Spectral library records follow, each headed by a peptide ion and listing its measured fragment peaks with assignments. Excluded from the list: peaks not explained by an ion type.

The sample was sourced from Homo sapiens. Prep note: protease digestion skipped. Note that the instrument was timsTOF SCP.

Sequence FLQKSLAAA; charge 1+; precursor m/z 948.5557
233.168: 46 "a2"
261.163: 158 "b2"
272.161: 64 "internal SLA"
343.198: 80 "internal SLAA"
370.246: 54 "internal LQK"
389.218: 346 "b3"
400.255: 179 "internal KSLA"
457.273: 101 "internal LQKS"
517.315: 268 "b4"
560.338: 580 "y6"
576.356: 87 "a5"
586.336: 387 "b5-H2O"
604.345: 999 "b5"
670.391: 208 "y7-H2O"
688.397: 192 "y7"
689.426: 341 "a6"
699.418: 851 "b6-H2O"
717.431: 708 "b6"
760.475: 65 "a7"
770.451: 136 "b7-H2O"
788.468: 819 "b7"
842.463: 58 "b8-NH3"
859.511: 514 "b8"
930.537: 82 "precursor-H2O"
Estimated probability: 99%

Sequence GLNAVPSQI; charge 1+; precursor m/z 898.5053
260.159: 24 "y2"
285.159: 80 "b3"
295.141: 82 "internal PSQ-H2O"
313.153: 60 "internal PSQ"
356.195: 358 "b4"
426.231: 88 "y4-H2O"
427.262: 157 "a5"
438.236: 103 "b5-NH3"
444.247: 999 "y4"
455.264: 320 "b5"
535.285: 32 "b6-NH3"
543.317: 127 "y5"
552.317: 26 "b6"
728.401: 32 "y7"
767.408: 135 "b8"
881.488: 40 "precursor-NH3"
Estimated probability: 98%